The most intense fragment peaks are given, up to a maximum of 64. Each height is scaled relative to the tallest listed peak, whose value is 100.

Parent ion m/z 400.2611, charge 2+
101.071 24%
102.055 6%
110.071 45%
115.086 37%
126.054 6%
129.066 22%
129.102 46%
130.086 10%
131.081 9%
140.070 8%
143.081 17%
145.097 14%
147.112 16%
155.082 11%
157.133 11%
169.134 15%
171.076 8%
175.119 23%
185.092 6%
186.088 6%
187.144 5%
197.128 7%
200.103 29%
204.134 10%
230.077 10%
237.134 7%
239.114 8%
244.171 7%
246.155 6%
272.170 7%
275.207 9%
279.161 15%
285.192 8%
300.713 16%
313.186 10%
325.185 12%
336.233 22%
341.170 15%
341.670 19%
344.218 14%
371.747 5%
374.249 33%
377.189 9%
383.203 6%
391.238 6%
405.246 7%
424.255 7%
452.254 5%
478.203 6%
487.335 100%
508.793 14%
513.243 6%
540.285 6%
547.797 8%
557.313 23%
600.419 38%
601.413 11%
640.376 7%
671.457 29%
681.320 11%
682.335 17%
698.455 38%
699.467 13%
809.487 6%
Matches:
1. GAAIIKAR | 99%
Modified residues: none
Backbone bonds with an ion: 7 of 7
Protein's organism: Akkermansia muciniphila
Explained peaks:
ion	m/z
a2	101.07
b2	129.07
y1	175.12
b3	200.10
y4^2	244.17
y2	246.16
a4	285.19
y5^2	300.71
b4	313.19
y6^2	336.23
y7^2	371.75
y3	374.25
y4	487.34
y5	600.42
y6	671.46

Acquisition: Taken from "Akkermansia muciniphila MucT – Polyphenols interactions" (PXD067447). Material from Akkermansia muciniphila ATCC BAA-835 was analysed. Recorded for this sample: strain: MucT (ATCC BAA-835); material: cells; medium: basal medium; treatment: vehicle control; time: 21 h. enzyme=trypsin. Fragment spectra were generated by HCD and measured on Orbitrap Exploris 480.